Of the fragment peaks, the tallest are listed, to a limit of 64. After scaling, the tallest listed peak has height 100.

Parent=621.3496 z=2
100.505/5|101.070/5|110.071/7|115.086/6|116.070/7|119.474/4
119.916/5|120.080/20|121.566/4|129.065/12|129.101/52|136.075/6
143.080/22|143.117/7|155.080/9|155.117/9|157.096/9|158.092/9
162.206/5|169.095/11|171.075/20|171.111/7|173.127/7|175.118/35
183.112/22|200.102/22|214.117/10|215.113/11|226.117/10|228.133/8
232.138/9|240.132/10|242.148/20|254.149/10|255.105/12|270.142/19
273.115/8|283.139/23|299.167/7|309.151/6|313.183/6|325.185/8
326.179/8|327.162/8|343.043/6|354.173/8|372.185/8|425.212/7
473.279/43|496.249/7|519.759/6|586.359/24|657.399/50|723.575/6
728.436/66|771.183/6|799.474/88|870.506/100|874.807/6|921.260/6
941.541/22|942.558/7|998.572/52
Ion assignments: y1 = 175.118, y2 = 232.138, y5 = 473.279, y6 = 586.359, y7 = 657.399, y8 = 728.436, y9 = 799.474, y10 = 870.506, y11 = 941.541, y12 = 998.572, b5 = 372.185, y1-17 = 158.092, y2-17 = 215.113, b3-18 = 226.117, b4-18 = 283.139, b5-18 = 354.173, b6-18 = 425.212, b7-18 = 496.249, internal GA-28 = 101.070, internal AA-28 = 115.086, internal GA = 129.065, internal GV-28 = 129.101, internal AA = 143.080, internal LG-28 = 143.117, internal GV = 157.096, internal LG = 171.111, internal GAA = 200.102, internal GVG = 214.117, internal VGA = 228.133, internal ALG = 242.148, internal VGAA = 299.167, internal AALG = 313.183
Shortlist:
1. SGVGAAAAALGALGR (confidence 99%)
Modified residues: none
Calculated mass: 1240.6888 Da
Intensity explained: 74%
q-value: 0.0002
Source protein: Phytoene dehydrogenase (SCO6762, Q9X7V7)
Protein's organism: Streptomyces coelicolor
Observed mass: 1240.685 Da

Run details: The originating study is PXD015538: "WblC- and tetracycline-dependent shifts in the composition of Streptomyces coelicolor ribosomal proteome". This one is from Streptomyces coelicolor A3(2). YEME cultures treated with 0.25 µg/ml tetracycline for 2 h; 70S ribosomes purified by sucrose gradient, urea denatured, reduced, alkylated, trypsin digested, C18 cleaned; nanoLC C18 100 min gradient, Q Exactive HCD, label-free quantification in MaxQuant. Conditions of this sample: strain: A3(2); material: 70S ribosome fraction; genotype: wild type; treatment: untreated. Proteins were cut into peptides with trypsin. Fragmentation: HCD; instrument: Q Exactive.